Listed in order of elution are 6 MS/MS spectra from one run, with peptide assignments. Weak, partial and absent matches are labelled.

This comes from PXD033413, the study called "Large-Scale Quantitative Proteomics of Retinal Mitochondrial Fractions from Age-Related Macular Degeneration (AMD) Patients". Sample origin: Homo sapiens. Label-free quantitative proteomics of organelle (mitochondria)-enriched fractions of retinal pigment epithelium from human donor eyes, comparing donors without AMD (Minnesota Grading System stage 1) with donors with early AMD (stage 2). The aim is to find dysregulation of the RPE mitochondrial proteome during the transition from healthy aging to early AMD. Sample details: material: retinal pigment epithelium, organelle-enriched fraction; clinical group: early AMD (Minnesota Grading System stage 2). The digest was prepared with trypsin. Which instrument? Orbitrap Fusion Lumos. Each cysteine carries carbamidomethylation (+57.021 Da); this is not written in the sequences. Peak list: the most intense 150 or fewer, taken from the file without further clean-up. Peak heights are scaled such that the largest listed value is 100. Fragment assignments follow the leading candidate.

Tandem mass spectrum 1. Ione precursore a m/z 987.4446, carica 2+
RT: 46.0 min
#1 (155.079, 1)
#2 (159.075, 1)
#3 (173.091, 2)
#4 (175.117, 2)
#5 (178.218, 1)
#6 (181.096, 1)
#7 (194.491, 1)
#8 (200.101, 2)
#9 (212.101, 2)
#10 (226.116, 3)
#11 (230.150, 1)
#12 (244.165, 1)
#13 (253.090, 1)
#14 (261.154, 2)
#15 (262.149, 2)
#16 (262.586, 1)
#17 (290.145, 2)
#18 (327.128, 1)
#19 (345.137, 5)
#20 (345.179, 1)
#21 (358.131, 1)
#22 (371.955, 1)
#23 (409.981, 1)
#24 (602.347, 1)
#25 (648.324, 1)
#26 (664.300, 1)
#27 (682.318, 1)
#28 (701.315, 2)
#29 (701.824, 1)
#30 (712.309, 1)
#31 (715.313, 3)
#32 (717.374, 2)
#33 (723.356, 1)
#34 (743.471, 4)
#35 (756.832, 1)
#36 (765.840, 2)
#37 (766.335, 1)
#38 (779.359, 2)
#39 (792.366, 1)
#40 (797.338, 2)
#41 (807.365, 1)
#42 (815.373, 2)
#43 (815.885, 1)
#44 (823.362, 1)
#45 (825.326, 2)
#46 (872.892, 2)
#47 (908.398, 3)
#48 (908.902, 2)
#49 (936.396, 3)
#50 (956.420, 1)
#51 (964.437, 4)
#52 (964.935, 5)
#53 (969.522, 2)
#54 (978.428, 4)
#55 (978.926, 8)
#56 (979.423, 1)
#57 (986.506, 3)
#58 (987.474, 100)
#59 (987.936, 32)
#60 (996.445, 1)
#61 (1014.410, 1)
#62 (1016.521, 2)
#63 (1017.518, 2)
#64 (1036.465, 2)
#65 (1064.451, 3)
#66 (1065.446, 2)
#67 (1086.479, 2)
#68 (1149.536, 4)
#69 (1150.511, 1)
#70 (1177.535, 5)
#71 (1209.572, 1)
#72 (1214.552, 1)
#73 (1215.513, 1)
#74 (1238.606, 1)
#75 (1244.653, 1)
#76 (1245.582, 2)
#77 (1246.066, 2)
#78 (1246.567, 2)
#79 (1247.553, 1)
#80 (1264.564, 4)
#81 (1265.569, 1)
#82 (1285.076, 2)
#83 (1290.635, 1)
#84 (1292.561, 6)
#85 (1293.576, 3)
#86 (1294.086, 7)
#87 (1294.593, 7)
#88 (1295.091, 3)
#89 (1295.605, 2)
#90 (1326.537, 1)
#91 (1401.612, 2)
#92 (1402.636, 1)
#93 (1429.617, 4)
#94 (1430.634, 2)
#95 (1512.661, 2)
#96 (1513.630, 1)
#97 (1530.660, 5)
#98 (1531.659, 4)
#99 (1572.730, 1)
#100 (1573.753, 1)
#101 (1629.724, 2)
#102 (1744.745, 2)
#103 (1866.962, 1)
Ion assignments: none made
Match: no confident match

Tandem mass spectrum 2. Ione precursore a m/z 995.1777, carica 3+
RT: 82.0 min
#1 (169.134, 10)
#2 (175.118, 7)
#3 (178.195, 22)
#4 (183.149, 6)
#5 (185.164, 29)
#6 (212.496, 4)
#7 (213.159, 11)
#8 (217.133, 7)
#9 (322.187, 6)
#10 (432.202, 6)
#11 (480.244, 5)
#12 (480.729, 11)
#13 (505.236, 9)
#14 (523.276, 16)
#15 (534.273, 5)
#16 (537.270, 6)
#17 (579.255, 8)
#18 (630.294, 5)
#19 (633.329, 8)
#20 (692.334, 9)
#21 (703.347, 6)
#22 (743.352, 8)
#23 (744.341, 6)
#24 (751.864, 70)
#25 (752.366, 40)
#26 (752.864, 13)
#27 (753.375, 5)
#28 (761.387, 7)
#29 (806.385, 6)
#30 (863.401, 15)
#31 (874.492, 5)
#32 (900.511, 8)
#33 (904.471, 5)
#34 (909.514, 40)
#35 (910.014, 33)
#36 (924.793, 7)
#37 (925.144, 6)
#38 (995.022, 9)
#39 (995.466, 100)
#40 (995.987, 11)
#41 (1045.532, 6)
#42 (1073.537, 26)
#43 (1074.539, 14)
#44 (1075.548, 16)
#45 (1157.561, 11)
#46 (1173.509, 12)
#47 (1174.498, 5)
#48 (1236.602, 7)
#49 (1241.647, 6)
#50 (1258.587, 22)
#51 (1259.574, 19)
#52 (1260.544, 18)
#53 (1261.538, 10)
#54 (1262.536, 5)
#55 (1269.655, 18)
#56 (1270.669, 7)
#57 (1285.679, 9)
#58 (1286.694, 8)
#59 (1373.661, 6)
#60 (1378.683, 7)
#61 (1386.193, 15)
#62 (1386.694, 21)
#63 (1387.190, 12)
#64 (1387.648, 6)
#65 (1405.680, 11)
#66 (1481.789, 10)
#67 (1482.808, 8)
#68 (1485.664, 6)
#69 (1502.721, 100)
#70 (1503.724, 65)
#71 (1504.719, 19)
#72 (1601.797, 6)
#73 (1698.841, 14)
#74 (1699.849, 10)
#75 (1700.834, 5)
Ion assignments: y_1+ +R = 175.118 | y_4+ +ENS = 505.236 | y_5+ +K = 633.329 | y_6+ +Q = 761.387 | y_10+ = 1157.561 | y_11+ +T = 1258.587 | y_12+ +F = 1405.680 | y_12++ = 703.347 | y_13+ +P = 1502.721 | y_13++ = 751.864 | y_14+ +V = 1601.797 | y_15+ +P = 1698.841 | y_25++ = 1386.193 | b_2+ +VI = 213.159 | b_8+ = 904.471 | b_10+ +NG = 1075.548 | b_12+ +PL = 1285.679 | b_14+ +PV = 1481.789 | y_12-H2O+ = 1387.648 | y_13-NH3+ = 1485.664 | y_13-NH3++ = 743.352 | a_2+ = 185.164 | int(PSQEH) = 579.255 | int(PSQEHL) = 692.334 | y_13++ 13C = 752.366 | y_13++ 13C2 = 752.864 | b_12+ 13C = 1286.694 | y_25++ 13C = 1386.694 | y_25++ 13C2 = 1387.190 | y_13+ 13C = 1503.724 | y_13+ 13C2 = 1504.719 | y_15+ 13C = 1699.849
Match: VIPSQEHLNGPLPVPFTN[Ammonia-loss]GEIQKENSR (likely, 70%)

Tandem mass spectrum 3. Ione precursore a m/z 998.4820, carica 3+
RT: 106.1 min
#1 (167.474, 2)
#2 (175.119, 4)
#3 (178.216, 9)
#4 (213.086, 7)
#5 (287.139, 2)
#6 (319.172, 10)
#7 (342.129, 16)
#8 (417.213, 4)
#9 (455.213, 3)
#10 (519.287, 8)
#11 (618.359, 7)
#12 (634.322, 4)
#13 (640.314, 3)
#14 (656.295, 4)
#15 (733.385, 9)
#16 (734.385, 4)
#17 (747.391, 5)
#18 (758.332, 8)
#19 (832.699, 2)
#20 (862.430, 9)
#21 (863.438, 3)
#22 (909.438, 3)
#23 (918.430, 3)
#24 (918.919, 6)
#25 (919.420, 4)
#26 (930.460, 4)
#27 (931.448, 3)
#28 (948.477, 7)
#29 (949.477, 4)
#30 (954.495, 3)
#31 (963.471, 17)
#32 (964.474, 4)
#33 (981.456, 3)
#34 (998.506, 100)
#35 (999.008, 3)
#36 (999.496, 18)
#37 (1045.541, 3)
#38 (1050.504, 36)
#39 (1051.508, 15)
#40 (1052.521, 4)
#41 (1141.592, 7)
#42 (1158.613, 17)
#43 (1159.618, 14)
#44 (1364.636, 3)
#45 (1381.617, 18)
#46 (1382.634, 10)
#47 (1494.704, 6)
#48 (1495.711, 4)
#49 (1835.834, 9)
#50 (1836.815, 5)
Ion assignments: y_1+ +R = 175.119 | y_3+ +SG = 319.172 | y_5+ +TV = 519.287 | y_6+ +V = 618.359 | y_7+ +D = 733.385 | y_8+ +E = 862.430 | y_9+ +T = 963.471 | y_10+ +S = 1050.504 | y_13+ +D[Dehydrated]AY = 1381.617 | y_14+ +I = 1494.704 | y_17+ +PDE = 1835.834 | y_17++ = 918.430 | b_5+ = 634.322 | b_6+ +L = 747.391 | b_8+ +NS = 948.477 | b_9+ +P = 1045.541 | b_10+ +L = 1158.613 | b_8-H2O+ = 930.460 | b_8-NH3+ = 931.448 | b_10-NH3+ = 1141.592 | int(PD) = 213.086 | int(PDE) = 342.129 | int(LPDE) = 455.213 | y_7+ 13C = 734.385 | y_8+ 13C = 863.438 | b_8+ 13C = 949.477 | y_9+ 13C = 964.474 | y_10+ 13C = 1051.508 | b_10+ 13C = 1159.618 | y_14+ 13C = 1495.711
Match: KLDNYLNSPLPDEID[Dehydrated]AYSTEDVTVSGR (probable, 85%)
Elemental formula: C130H201N33O48
Taxon: Homo sapiens

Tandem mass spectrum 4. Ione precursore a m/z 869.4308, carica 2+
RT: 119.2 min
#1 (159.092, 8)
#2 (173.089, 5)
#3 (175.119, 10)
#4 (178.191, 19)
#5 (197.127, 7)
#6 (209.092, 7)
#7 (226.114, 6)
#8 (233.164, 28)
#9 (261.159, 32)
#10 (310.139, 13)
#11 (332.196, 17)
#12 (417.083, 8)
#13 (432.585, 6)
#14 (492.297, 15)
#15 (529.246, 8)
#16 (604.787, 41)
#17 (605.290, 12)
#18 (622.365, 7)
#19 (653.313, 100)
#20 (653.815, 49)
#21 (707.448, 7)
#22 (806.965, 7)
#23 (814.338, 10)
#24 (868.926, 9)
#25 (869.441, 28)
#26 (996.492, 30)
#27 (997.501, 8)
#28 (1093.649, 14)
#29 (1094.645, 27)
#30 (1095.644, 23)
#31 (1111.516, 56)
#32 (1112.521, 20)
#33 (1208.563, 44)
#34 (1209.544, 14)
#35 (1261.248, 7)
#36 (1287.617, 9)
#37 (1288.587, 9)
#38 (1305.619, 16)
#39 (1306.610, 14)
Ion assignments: y_1+ +R = 175.119 | y_4+ +AVF = 492.297 | y_9+ = 996.492 | y_10+ +N[Deamidated] = 1111.516 | y_11+ +P = 1208.563 | y_11++ = 604.787 | y_12+ +P = 1305.619 | y_12++ = 653.313 | b_2+ +FL = 261.159 | b_3+ +A = 332.196 | y_12-H2O+ = 1287.617 | y_12-NH3+ = 1288.587 | a_2+ = 233.164 | int(PPN[Deamidated]) = 310.139 | y_11++ 13C = 605.290 | y_12++ 13C = 653.815 | y_9+ 13C = 997.501 | y_10+ 13C = 1112.521
Match: FLATPPN[Deamidated]GNFADAVFR (confident, 98%)
Elemental formula: C81H116N20O23
Taxon: Homo sapiens

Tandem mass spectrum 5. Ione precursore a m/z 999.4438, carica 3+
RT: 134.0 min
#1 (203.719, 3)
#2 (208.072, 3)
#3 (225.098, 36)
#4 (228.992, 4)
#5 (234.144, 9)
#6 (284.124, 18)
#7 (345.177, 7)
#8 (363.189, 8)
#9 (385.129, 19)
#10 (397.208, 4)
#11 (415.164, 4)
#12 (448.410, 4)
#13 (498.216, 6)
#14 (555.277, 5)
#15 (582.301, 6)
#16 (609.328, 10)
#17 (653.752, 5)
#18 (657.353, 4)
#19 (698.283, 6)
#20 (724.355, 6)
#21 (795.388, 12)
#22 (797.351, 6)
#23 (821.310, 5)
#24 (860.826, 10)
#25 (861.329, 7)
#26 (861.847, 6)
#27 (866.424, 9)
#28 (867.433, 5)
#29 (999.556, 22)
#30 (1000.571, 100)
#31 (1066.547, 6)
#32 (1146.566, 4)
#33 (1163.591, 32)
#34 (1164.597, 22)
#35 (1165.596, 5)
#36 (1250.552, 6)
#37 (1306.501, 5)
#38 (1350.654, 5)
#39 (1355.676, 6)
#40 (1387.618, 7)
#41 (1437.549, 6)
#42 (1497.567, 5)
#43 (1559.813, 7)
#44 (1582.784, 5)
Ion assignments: y_2+ +SK = 234.144 | y_3+ +E = 363.189 | y_5+ +FV = 609.328 | y_6+ +D = 724.355 | y_7+ +A = 795.388 | y_8+ +A = 866.424 | y_10+ +SL = 1066.547 | y_11+ +P = 1163.591 | y_11++ = 582.301 | y_15+ = 1559.813 | b_2+ +SH = 225.098 | b_3+ +C = 385.129 | b_4+ +I = 498.216 | b_6+ +AE = 698.283 | b_7+ +V = 797.351 | b_11+ = 1306.501 | b_11++ = 653.752 | b_12+ +M = 1437.549 | b_15++ +PAD = 860.826 | y_3-H2O+ = 345.177 | y_11-NH3+ = 1146.566 | int(PAD) = 284.124 | int(PADL) = 397.208 | int(MPAD) = 415.164 | int(PSLAAD) = 555.277 | b_15++ 13C = 861.329 | y_8+ 13C = 867.433 | y_11+ 13C = 1164.597 | y_11+ 13C2 = 1165.596
Match: SHCIAEVENDEMPADLPSLAADFVESK plus a sodium ion in place of a proton (+21.982 Da), site not determined (probable, 90%)
Taxon: Homo sapiens

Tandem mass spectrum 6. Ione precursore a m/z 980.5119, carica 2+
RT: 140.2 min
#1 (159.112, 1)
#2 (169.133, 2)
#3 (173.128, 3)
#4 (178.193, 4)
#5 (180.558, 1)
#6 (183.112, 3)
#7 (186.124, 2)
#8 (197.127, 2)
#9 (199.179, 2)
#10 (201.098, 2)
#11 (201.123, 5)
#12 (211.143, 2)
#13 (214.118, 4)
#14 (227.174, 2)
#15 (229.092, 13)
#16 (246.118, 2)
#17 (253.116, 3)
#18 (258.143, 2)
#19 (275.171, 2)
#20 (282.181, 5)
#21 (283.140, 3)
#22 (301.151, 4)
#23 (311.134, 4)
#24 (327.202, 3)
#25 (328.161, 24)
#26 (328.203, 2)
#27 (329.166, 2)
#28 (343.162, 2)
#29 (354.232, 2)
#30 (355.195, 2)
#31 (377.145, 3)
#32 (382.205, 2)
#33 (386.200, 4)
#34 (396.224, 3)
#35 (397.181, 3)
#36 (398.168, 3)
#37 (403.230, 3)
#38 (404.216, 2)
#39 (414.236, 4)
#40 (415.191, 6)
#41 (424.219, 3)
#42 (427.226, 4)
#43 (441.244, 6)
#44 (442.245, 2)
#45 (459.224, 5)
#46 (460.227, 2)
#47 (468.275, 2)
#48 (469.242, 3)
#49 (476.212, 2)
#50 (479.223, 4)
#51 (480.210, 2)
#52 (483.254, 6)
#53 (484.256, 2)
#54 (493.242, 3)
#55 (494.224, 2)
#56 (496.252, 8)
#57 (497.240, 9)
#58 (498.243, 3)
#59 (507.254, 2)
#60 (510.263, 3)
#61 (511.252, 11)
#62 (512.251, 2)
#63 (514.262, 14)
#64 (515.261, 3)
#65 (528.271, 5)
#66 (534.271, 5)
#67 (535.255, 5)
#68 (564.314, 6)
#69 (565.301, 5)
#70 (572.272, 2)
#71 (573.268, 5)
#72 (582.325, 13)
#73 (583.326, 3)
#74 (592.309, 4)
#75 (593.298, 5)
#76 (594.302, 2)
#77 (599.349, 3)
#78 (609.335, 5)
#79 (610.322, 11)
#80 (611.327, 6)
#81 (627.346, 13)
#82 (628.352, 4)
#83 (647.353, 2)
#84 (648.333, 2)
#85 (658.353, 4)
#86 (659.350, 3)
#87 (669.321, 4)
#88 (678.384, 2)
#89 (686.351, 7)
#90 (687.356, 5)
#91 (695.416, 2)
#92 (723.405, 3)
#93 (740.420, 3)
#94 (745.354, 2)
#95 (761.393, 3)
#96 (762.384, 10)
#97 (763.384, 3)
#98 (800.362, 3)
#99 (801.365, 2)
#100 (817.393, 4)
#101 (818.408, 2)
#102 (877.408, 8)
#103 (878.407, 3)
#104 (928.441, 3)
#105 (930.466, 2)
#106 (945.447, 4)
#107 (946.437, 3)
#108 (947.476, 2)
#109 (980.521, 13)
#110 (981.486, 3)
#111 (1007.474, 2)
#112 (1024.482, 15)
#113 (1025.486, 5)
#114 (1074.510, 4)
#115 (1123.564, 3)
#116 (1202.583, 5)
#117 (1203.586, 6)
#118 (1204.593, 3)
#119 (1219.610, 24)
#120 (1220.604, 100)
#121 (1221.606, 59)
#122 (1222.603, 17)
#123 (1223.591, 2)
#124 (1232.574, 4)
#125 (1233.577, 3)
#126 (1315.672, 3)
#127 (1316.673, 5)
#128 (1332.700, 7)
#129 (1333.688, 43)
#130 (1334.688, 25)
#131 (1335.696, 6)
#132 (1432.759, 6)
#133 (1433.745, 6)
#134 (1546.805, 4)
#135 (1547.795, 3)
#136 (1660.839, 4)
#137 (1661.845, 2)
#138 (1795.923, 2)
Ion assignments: y_2+ +QK = 275.171 | y_3+ +Q = 403.230 | y_4+ +M = 534.271 | y_5+ +L = 647.353 | y_6+ +N[Deamidated] = 762.384 | y_7+ +D = 877.408 | y_8+ +F = 1024.482 | y_9+ +V = 1123.564 | y_10+ +P = 1220.604 | y_11+ +L = 1333.688 | y_12+ +V = 1432.759 | y_13+ +N = 1546.805 | y_14+ +N = 1660.839 | b_2+ +IS = 201.123 | b_4+ +VN = 414.236 | b_5+ +N = 528.271 | b_6+ +V = 627.346 | b_7+ +L = 740.420 | y_2-NH3+ = 258.143 | y_3-NH3+ = 386.200 | y_6-NH3+ = 745.354 | y_10-H2O+ = 1202.583 | y_10-NH3+ = 1203.586 | y_11-H2O+ = 1315.672 | y_11-NH3+ = 1316.673 | y_11-H2O++ = 658.353 | b_2-H2O+ = 183.112 | b_3-H2O+ = 282.181 | b_4-H2O+ = 396.224 | b_5-H2O+ = 510.263 | b_5-NH3+ = 511.252 | b_6-H2O+ = 609.335 | b_6-NH3+ = 610.322 | b_7-NH3+ = 723.405 | b_16-H2O+ = 1795.923 | a_2+ = 173.128 | a_6+ = 599.349 | precursor++ = 980.521 | int(PV-CO) = 169.133 | int(VN-CO) = 186.124 | int(PV) = 197.127 | int(NN-CO) = 201.098 | int(LP) = 211.143 | int(VN) = 214.118 | int(NN) = 229.092 | int(SVN-H2O) = 283.140 | int(SVN) = 301.151 | int(NVL) = 327.202 | int(VNN) = 328.161 | int(SVNN) = 415.191 | int(NNVL) = 441.244 | int(PVFD) = 459.224 | int(VNN) 13C = 329.166 | int(NNVL) 13C = 442.245 | int(PVFD) 13C = 460.227 | b_5-NH3+ 13C = 512.251 | b_6-NH3+ 13C = 611.327 | b_6+ 13C = 628.352 | y_6+ 13C = 763.384 | y_7+ 13C = 878.407 | y_8+ 13C = 1025.486 | y_10-NH3+ 13C = 1204.593 | y_10+ 13C = 1221.606 | y_10+ 13C2 = 1222.603 | y_11+ 13C = 1334.688 | y_11+ 13C2 = 1335.696 | y_13+ 13C = 1547.795 | y_14+ 13C = 1661.845
Match: ISVNNVLPVFDN[Deamidated]LMQQK (likely, 65%); else ISVNNVLPVFDNLMQQ[Deamidated]K (unlikely, 15%); else ISVNNVLPVFDNLMQ[Deamidated]QK (unlikely, 10%)
Taxon: Homo sapiens